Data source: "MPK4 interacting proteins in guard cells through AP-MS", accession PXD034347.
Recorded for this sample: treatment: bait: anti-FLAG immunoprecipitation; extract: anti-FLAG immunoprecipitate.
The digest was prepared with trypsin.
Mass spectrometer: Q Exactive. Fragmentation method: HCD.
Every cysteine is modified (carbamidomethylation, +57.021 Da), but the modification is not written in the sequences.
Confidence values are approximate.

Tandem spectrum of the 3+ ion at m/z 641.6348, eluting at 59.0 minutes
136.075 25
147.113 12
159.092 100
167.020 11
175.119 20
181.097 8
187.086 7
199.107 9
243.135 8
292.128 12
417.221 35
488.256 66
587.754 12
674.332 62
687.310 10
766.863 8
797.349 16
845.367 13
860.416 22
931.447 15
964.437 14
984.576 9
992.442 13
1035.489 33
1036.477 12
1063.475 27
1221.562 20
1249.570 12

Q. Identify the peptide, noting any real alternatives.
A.
#1 GRDQETTGFAWWAGNAR (0.99)

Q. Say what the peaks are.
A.
mz,ion
159.092,W immonium
175.119,y1
417.221,y4
488.256,y5
674.332,y6
687.310,b6
845.367,b8
860.416,y7
931.447,y8
992.442,b9
1035.489,a10
1063.475,b10
1221.562,a11
1249.570,b11

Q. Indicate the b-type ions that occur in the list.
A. b6, b8, b9, b10 and b11.

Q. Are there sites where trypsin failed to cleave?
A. It contains 1, located after R2.